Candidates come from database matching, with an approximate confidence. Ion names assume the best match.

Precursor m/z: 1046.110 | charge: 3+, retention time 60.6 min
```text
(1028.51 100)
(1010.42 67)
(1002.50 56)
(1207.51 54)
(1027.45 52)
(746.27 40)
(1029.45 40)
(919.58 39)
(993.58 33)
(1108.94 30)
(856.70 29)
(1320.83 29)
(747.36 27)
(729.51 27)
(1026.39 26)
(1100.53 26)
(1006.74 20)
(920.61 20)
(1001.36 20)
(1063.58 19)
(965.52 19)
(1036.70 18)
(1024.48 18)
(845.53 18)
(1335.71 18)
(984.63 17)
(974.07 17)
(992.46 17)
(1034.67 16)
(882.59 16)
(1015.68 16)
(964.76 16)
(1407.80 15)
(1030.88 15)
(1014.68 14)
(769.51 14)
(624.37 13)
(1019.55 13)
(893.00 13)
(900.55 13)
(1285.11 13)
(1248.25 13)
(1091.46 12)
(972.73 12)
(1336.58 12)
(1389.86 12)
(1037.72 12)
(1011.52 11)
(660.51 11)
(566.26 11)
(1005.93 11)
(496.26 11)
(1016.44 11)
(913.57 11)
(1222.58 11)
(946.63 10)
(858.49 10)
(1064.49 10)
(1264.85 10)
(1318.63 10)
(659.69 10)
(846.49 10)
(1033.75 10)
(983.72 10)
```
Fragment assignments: {"496.26": "y4", "624.37": "y5", "919.58": "y8", "1006.74": "y9", "1063.58": "y10", "1207.51": "y12", "1407.80": "y14", "900.55": "b15++", "993.58": "b17++", "1108.94": "b20++", "1320.83": "b24++", "920.61": "y8 iso1", "1064.49": "y10 iso1"}
Putative peptide: SDEYNSHDEYTC(cam)QVAQ(deam)GSGSPVVQSFSR isolated at M+1 - leaning / SDEYNSHDEYTC(cam)Q(deam)VAQGSGSPVVQSFSR isolated at M+1 - doubtful
Neutral mass: 3135.308 Da (M+1 peak)

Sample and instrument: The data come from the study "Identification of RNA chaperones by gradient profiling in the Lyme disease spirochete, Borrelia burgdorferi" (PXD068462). Derived from Borreliella burgdorferi. Recorded for this sample: run type: fraction series; strain: B31-5A4; material: cell lysate; medium: BSK-II medium; extract: glycerol gradient 10-40% fraction; fraction: fraction 4. The peptides result from digestion with trypsin. Instrument and fragmentation method: LTQ Orbitrap Velos, CID. Expect fragment mass errors of up to 0.5 m/z.